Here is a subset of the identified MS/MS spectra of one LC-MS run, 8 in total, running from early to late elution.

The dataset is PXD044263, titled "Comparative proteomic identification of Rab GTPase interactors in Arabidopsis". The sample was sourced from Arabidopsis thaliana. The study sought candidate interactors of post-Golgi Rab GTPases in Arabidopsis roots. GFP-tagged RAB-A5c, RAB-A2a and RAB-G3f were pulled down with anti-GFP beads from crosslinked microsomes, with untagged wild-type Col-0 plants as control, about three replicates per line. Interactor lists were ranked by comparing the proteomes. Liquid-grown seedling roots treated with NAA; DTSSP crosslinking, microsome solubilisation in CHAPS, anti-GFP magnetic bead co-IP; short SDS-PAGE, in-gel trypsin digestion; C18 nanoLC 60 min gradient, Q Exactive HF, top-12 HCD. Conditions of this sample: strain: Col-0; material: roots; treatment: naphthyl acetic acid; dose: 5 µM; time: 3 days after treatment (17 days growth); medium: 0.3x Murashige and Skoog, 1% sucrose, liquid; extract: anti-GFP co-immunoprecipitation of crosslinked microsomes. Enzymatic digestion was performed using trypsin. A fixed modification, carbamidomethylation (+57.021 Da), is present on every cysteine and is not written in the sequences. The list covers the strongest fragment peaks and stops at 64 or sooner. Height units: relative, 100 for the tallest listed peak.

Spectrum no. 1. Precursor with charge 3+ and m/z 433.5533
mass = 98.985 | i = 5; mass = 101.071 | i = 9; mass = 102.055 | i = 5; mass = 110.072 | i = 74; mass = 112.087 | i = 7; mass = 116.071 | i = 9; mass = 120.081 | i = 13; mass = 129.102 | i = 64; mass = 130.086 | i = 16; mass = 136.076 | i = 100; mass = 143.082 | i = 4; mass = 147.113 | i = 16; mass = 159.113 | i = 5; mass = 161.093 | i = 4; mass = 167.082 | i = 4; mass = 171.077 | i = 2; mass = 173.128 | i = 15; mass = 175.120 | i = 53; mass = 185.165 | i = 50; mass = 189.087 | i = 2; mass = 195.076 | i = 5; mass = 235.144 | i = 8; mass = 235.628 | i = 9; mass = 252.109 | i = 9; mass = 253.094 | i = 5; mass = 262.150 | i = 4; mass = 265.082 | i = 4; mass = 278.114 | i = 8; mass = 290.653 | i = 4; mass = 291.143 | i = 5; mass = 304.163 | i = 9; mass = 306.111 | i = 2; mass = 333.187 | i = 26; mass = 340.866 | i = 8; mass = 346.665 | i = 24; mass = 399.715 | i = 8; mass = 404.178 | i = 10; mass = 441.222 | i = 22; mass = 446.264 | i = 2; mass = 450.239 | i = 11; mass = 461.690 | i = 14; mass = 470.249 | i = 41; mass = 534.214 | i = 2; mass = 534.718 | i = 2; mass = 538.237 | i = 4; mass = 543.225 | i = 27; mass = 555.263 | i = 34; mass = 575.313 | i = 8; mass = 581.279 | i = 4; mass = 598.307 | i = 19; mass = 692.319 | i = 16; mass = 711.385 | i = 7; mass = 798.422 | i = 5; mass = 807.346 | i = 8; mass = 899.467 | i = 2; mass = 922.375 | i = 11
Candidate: NPSTTSIQHASR
Posterior probability: 99%
Molecular formula: C52H87N19O20 | Theoretical neutral mass: 1297.6375 Da | Precursor mass error: +0.5 ppm | Matched intensity: 35% | Bonds covered: 8 of 11
Ion assignments:
- y1, 175.12
- y2, 262.15
- y3, 333.19
- y4, 470.25
- y4 2+, 235.63
- y5, 598.31
- y6, 711.39
- y7, 798.42
- y7 2+, 399.72
- y8, 899.47
- y8 2+, 450.24
- y5-NH3, 581.28
- y5-H2O 2+, 290.65
- y5-NH3 2+, 291.14
- b2-NH3, 195.08
- Imm-Q, 101.07
- Imm-H, 110.07
- Imm-R-NH3, 112.09
Likely co-fragmented peptide: IVYDDHNHER (3+, m/z 433.20): y2 304.16, y3 441.22, y4 555.26, y5 692.32, y6 807.35, y7 922.38

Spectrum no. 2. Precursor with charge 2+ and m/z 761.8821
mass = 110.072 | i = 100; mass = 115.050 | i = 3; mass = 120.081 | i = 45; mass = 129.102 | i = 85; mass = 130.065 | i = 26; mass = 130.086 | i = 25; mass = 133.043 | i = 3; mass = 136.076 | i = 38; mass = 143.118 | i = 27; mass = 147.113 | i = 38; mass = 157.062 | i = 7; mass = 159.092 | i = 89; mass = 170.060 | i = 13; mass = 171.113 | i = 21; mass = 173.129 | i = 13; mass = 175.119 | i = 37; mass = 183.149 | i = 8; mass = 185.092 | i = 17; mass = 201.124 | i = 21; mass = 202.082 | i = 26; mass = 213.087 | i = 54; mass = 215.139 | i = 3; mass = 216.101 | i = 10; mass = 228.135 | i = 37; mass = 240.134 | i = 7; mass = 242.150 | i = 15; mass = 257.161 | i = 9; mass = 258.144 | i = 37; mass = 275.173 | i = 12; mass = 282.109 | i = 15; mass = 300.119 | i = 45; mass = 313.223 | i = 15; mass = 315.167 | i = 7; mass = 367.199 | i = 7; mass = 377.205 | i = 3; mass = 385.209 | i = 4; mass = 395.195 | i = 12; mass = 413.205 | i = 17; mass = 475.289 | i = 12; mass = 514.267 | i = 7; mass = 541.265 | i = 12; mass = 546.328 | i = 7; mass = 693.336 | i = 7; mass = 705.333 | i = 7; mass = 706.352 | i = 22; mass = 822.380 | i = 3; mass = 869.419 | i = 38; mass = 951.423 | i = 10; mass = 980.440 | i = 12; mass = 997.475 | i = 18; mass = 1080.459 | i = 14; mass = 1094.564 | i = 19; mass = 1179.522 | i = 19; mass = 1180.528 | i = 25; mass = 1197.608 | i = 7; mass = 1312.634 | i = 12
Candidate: IPDSLQYCASLQK
Posterior probability: 99%
Molecular formula: C66H107N17O22S | Theoretical neutral mass: 1521.7497 Da | Precursor mass error: -0.1 ppm | Matched intensity: 41% | Bonds covered: 11 of 12
Ion assignments:
- y1, 147.11
- y2, 275.17
- y4, 475.29
- y5, 546.33
- y6, 706.35
- y7, 869.42
- y8, 997.48
- y10, 1197.61
- y11, 1312.63
- y12 2+, 705.33
- b4, 413.21
- y1-H2O, 129.10
- y1-NH3, 130.09
- y2-H2O, 257.16
- y2-NH3, 258.14
- y8-NH3, 980.44
- b4-H2O, 395.20
- a2, 183.15
- a4, 385.21
- int PDS-H2O, 282.11
- int PDS, 300.12
- int PDSLQ, 541.27
- Imm-C(cam), 133.04
- Imm-Y, 136.08

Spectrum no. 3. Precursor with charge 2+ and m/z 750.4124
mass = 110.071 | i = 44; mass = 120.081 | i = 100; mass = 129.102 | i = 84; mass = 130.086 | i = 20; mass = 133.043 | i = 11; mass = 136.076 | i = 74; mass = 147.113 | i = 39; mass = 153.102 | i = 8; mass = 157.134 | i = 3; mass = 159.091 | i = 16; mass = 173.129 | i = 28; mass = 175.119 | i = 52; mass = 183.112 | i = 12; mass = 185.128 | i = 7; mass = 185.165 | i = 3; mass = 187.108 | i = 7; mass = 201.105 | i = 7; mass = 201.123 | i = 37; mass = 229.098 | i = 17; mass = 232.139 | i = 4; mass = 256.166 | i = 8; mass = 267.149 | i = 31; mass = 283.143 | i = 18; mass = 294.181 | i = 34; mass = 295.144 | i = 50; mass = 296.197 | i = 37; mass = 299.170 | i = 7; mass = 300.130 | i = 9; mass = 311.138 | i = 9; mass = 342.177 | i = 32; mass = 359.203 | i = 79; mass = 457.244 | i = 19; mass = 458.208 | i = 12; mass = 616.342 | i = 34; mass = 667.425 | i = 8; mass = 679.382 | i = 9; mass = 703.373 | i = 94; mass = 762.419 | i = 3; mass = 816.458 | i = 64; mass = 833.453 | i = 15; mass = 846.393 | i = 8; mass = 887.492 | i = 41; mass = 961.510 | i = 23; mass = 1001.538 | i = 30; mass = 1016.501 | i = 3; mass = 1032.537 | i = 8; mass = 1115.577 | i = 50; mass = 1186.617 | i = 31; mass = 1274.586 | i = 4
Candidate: LSLANNALSGSIPSR
Posterior probability: 99%
Molecular formula: C63H110N20O22 | Theoretical neutral mass: 1498.8104 Da | Precursor mass error: -0.1 ppm | Matched intensity: 48% | Bonds covered: 10 of 14
Ion assignments:
- y1, 175.12
- y3, 359.20
- y6, 616.34
- y7, 703.37
- y8, 816.46
- y9, 887.49
- y10, 1001.54
- y11, 1115.58
- y12, 1186.62
- b2, 201.12
- y3-NH3, 342.18
- b2-H2O, 183.11
- b3-H2O, 296.20
- a2, 173.13
- int LA-CO, 157.13
- int LA, 185.13
- int LAN, 299.17
- int ANN, 300.13

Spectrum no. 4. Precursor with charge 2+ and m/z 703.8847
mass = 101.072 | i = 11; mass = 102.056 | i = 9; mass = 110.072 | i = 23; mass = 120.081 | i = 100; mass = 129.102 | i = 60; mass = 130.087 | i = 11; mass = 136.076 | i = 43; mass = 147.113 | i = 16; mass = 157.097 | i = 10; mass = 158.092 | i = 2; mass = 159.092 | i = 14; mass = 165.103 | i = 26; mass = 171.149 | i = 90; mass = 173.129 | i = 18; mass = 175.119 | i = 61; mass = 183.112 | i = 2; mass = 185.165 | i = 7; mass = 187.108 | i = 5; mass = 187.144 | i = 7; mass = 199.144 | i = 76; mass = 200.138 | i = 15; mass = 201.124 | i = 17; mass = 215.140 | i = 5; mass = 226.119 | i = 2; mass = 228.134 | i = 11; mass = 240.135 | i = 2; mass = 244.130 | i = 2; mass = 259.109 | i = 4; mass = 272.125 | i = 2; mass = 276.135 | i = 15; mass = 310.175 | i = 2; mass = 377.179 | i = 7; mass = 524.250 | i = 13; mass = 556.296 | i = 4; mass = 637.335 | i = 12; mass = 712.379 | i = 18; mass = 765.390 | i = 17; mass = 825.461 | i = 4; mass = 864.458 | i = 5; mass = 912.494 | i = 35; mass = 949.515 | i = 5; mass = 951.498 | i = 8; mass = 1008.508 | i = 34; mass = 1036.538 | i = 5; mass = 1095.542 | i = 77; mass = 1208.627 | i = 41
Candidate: VVISGSVQLFSDR
Posterior probability: 99%
Molecular formula: C62H103N17O20 | Theoretical neutral mass: 1405.7565 Da | Precursor mass error: -1.2 ppm | Matched intensity: 66% | Bonds covered: 10 of 12
Ion assignments:
- y1, 175.12
- y3, 377.18
- y4, 524.25
- y5, 637.34
- y6, 765.39
- y7, 864.46
- y8, 951.50
- y9, 1008.51
- y10, 1095.54
- y11, 1208.63
- b2, 199.14
- y1-NH3, 158.09
- a2, 171.15
- int IS-CO, 173.13
- int IS-H2O, 183.11
- int SV, 187.11
- int VQ-CO, 200.14
- int IS, 201.12
- int GSV-H2O, 226.12
- int VQ, 228.13
- int GSV, 244.13
- Imm-Q, 101.07
- Imm-F, 120.08

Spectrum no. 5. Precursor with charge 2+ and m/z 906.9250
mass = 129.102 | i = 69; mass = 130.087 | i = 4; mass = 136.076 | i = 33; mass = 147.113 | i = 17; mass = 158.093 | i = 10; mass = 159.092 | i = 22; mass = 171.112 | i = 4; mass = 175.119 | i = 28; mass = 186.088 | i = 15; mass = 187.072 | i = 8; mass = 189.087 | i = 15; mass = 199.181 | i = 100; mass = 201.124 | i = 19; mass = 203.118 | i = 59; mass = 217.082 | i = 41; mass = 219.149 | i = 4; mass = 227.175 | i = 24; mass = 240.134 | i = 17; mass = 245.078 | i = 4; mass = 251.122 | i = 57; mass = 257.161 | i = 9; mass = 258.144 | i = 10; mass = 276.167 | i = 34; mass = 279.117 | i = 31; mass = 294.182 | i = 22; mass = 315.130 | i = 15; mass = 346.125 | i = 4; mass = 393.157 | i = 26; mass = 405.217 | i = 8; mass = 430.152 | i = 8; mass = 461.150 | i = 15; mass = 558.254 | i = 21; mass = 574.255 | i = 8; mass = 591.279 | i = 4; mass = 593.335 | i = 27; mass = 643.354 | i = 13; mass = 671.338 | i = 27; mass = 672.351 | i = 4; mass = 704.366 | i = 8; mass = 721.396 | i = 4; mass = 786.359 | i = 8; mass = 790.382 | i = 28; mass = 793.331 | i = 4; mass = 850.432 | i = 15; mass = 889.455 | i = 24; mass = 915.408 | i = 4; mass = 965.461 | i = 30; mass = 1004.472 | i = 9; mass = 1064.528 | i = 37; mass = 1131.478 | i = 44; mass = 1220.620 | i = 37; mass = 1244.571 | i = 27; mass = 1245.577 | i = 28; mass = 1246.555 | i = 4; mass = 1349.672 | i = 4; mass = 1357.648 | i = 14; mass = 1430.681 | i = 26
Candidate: FMNAEGVVDEQGLEFK
Posterior probability: 99%
Molecular formula: C80H121N19O27S | Theoretical neutral mass: 1811.8400 Da | Precursor mass error: -2.5 ppm | Matched intensity: 35% | Bonds covered: 11 of 15
Ion assignments:
- y1, 147.11
- y2, 294.18
- y5, 593.34
- y6, 721.40
- y7, 850.43
- y8, 965.46
- y9, 1064.53
- y11, 1220.62
- y12, 1349.67
- b2, 279.12
- b3, 393.16
- y1-H2O, 129.10
- y1-NH3, 130.09
- y3-H2O, 405.22
- y6-NH3, 704.37
- a2, 251.12
- int NAE, 315.13

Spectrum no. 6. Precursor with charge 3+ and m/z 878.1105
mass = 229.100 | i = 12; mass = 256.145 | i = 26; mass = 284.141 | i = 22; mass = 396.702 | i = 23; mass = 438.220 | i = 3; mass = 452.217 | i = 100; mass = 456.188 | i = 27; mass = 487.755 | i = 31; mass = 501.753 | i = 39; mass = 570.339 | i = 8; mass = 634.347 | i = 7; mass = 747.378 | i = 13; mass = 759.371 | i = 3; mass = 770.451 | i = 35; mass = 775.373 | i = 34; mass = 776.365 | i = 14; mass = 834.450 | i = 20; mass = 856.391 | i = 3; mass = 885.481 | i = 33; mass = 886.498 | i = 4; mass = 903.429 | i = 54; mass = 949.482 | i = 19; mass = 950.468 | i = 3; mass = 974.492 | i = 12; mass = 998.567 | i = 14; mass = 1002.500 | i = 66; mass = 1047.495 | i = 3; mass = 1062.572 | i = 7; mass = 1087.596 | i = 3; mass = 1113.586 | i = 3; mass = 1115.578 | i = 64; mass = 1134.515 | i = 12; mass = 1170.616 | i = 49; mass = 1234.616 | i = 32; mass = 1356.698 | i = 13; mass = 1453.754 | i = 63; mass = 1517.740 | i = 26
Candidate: LGLCHGHQVIPWGDLDSLAM[+15.9949]LQR
Posterior probability: 90%
Molecular formula: C115H182N34O33S2 | Theoretical neutral mass: 2631.3050 Da | Precursor mass error: +1.8 ppm | Matched intensity: 85% | Bonds covered: 8 of 22 | Source protein: Vacuolar protein sorting-associated protein 29 (VPS29, Q9STT2)
Ion assignments:
- y7, 834.45
- y8, 949.48
- y9, 1062.57
- y11, 1234.62
- y13, 1517.74
- y13 2+, 759.37
- b7, 775.37
- b8, 903.43
- b8 2+, 452.22
- b9, 1002.50
- b9 2+, 501.75
- b10, 1115.58
- y5-CH4SO, 570.34
- y7-CH4SO, 770.45
- y8-CH4SO, 885.48
- y9-CH4SO, 998.57
- y11-CH4SO, 1170.62
- y12-CH4SO, 1356.70
- y13-CH4SO, 1453.75
- a7, 747.38
- int PW-CO, 256.15
- int PW, 284.14
- int PWGD, 456.19

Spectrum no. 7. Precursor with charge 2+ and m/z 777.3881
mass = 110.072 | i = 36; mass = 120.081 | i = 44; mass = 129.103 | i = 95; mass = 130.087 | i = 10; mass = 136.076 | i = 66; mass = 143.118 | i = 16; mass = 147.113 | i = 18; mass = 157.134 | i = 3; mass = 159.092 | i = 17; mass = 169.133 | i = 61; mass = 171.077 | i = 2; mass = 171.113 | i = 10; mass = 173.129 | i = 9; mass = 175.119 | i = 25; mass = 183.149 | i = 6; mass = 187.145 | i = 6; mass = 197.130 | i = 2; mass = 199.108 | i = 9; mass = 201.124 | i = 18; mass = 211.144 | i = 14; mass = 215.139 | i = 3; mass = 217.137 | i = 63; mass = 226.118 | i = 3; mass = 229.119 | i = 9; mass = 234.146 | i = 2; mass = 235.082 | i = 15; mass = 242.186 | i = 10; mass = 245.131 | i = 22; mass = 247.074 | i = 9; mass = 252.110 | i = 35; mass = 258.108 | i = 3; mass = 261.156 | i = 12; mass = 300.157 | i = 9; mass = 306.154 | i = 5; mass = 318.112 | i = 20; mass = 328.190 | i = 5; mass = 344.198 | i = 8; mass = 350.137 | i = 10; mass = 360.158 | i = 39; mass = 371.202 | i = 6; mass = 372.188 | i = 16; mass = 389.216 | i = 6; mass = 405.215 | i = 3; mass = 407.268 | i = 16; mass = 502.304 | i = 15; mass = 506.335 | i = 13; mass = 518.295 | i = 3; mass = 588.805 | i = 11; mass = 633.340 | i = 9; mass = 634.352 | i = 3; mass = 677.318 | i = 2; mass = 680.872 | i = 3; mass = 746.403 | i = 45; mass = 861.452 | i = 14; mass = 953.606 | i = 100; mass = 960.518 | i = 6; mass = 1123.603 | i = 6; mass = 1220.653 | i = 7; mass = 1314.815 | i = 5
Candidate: IMDAYVDLMLQNK
Posterior probability: 99%
Molecular formula: C68H112N16O21S2 | Theoretical neutral mass: 1552.7629 Da | Precursor mass error: -0.8 ppm | Matched intensity: 43% | Bonds covered: 9 of 12
Ion assignments:
- y1, 147.11
- y2, 261.16
- y3, 389.22
- y4, 502.30
- y5, 633.34
- y7, 861.45
- y8, 960.52
- b2, 245.13
- b3, 360.16
- y1-H2O, 129.10
- y1-NH3, 130.09
- y3-H2O, 371.20
- y3-NH3, 372.19
- y10-H2O 2+, 588.81
- a2, 217.14
- int MDA, 318.11
- int VDL, 328.19
- int DAY, 350.14
- Imm-Y, 136.08

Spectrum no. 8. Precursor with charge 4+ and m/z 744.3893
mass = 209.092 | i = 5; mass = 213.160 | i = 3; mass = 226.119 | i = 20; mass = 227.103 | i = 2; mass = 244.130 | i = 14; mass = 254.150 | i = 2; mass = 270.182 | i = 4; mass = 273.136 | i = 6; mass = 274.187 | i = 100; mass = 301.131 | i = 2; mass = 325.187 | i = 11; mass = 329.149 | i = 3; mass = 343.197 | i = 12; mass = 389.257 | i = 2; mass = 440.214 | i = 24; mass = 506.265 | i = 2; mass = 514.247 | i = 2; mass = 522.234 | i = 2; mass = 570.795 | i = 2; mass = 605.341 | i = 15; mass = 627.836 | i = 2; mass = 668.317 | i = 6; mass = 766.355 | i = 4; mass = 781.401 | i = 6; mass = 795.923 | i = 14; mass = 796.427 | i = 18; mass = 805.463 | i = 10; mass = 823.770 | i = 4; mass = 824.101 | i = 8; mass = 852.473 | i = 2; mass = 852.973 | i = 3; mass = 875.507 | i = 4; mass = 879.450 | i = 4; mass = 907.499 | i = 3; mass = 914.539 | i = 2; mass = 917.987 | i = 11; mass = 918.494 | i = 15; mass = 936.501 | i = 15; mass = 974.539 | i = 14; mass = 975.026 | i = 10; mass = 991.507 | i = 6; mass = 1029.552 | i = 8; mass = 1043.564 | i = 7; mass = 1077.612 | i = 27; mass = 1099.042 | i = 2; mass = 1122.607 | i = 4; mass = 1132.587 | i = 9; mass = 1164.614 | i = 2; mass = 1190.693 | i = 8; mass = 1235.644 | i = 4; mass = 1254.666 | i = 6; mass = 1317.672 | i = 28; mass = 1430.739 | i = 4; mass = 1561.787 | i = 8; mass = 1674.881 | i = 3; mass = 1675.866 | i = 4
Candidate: DKVYPEGTHLMIPWFERPIIYDVR
Posterior probability: 90%
Molecular formula: C140H208N34O36S | Theoretical neutral mass: 2973.5211 Da | Precursor mass error: +2.3 ppm | Matched intensity: 50% | Bonds covered: 10 of 23
Ion assignments:
- y2, 274.19
- y7, 875.51
- y12 2+, 795.92
- y13 2+, 852.47
- y14 2+, 917.99
- y15 2+, 974.54
- y20 3+, 823.77
- b2, 244.13
- b3, 343.20
- b4, 506.27
- b9 2+, 514.25
- b10 2+, 570.80
- b18 2+, 1099.04
- b2-H2O, 226.12
- b2-NH3, 227.10
- b3-H2O, 325.19
- int PEGTH, 522.23
- y12 2+ isotope, 796.43
- y20 3+ isotope, 824.10
- y14 2+ isotope, 918.49